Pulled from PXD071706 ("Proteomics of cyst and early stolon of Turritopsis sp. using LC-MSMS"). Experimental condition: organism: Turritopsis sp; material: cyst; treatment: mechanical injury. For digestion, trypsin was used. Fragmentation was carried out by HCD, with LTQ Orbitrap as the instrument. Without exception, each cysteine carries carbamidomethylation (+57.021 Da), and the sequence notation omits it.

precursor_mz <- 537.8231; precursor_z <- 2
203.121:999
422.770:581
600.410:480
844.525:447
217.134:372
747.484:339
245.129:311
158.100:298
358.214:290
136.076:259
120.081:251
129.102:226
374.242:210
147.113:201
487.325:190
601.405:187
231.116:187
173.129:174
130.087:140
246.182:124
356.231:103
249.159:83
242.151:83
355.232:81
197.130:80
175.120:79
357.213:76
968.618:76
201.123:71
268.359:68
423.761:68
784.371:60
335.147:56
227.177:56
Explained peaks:
120.081 → immonium F
129.102 → y1-H2O+
130.087 → y1-NH3+
147.113 → y1+
197.130 → internal VP
203.121 → a2+
217.134 → internal PF-CO
227.177 → internal LI
231.116 → b2+
242.151 → internal IQ
245.129 → internal PF
246.182 → y2+
356.231 → y3-H2O+
357.213 → y3-NH3+
358.214 → internal PFL
374.242 → y3+
422.770 → y7++
487.325 → y4+
600.410 → y5+
747.484 → y6+
844.525 → y7+
Likeliest peptide: MVPFLIQVK
Probability: 99%
Modified residues: none
Formula: C52H87N11O11S
Share of listed intensity explained: 79%
Cleavages seen: 7 of 8
Precursor neutral mass: 1073.632 Da
Order not shown by the fragments: M1-V2